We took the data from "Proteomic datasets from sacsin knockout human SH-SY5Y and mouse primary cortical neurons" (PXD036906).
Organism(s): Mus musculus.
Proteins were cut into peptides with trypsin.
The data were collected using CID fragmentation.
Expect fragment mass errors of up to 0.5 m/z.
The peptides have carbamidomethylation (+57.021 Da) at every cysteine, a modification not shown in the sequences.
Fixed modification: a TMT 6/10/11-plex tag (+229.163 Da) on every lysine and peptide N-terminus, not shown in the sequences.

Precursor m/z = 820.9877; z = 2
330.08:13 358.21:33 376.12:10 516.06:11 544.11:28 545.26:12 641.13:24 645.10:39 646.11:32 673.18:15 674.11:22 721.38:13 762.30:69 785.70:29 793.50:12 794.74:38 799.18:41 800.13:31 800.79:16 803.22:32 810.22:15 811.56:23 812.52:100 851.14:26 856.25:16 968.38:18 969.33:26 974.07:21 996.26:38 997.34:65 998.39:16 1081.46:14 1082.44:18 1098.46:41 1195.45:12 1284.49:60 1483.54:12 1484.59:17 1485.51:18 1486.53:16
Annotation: y3 = 376.12, y6 = 673.18, y9 = 996.26, b1 = 358.21, b2 = 544.11, b3 = 645.10, b6 = 968.38, b7 = 1081.46, a1 = 330.08, a2 = 516.06, b2+i = 545.26
What it could be:
- QWTPLIILANSR [0.99]
Calculated monoisotopic mass: 1639.9613 Da
Mass error: -0.3 ppm
Intensity explained: 21%